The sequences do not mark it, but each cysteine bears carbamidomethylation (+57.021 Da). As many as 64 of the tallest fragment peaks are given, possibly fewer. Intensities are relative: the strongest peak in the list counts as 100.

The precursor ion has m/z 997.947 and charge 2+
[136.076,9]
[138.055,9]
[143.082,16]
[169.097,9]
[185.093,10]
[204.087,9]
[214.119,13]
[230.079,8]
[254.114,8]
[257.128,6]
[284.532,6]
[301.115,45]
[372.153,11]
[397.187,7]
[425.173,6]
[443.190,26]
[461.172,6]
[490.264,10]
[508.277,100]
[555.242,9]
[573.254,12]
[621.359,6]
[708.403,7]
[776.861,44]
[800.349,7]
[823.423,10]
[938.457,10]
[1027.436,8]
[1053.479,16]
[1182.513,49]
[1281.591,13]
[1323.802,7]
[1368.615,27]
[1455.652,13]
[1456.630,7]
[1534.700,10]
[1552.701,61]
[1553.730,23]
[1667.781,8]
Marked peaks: y4 at 508.28, y5 +L at 621.36, y6 +S at 708.40, y7 +D at 823.42, y8 +D at 938.46, y9 +D at 1053.48, y10 +E at 1182.51, y11 +V at 1281.59, y12 +S at 1368.62, y13 +S at 1455.65, y14 +P at 1552.70, y14 2+ at 776.86, b2 +AA at 143.08, b3 +A at 214.12, b6 +GGD at 443.19, y4-H2O at 490.26, y14-H2O at 1534.70, b6-H2O at 425.17, int. PS at 185.09, int. GGD at 230.08, int. AGGD at 301.12, imm(Y) at 136.08
Possible peptides:
#1 AAAGGDPSSVEDDDSLPTYK 0.99
Monoisotopic mass: 1993.8753 Da
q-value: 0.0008
Precursor neutral mass: 1993.879 Da
Order not fixed by the main ion series: G4-D6, P17-K20

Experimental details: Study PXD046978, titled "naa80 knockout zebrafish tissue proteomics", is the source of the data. The biological material was derived from Danio rerio. Proteins were subjected to digestion with trypsin. Mass spectrometer Orbitrap Exploris 480, fragmentation HCD.